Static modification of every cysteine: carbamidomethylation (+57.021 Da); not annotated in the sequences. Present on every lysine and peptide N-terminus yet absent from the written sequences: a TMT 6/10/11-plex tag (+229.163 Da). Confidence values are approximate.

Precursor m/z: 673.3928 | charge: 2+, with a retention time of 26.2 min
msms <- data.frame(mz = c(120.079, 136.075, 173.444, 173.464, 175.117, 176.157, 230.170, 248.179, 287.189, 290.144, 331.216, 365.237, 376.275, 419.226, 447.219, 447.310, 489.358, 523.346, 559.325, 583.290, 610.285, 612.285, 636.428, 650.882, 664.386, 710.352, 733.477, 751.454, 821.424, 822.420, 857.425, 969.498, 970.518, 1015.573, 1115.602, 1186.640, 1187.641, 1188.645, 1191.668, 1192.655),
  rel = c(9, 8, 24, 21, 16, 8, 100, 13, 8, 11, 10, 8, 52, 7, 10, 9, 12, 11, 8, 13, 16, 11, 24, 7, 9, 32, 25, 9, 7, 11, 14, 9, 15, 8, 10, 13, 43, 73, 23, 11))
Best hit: TTYDFIK
Reliability: very high, 99%
Molecular formula: C58[13C]8H102N10[15N]2O17 | Calculated mass: 1344.7695 Da | Precursor mass error: +1.2 ppm | Bonds covered: 5 of 6 | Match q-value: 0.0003 | Order not shown by the fragments: T2-Y3
Peak assignments: {"intact tag": 230.170, "y1": 376.275, "b4": 710.352, "y3": 636.428, "b6": 970.518, "b5": 857.425, "y2": 489.358, "b1": 331.216, "parent-18^2+": 664.386, "F immonium": 120.079, "y4": 751.454, "y6": 1015.573, "Y immonium": 136.075}

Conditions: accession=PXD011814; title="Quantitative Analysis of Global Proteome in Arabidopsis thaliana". Sample species: Arabidopsis thaliana. Recorded for this sample: material: seedling. The enzyme used for digestion was trypsin. For these measurements the instrument was Q Exactive and fragmentation was done by HCD.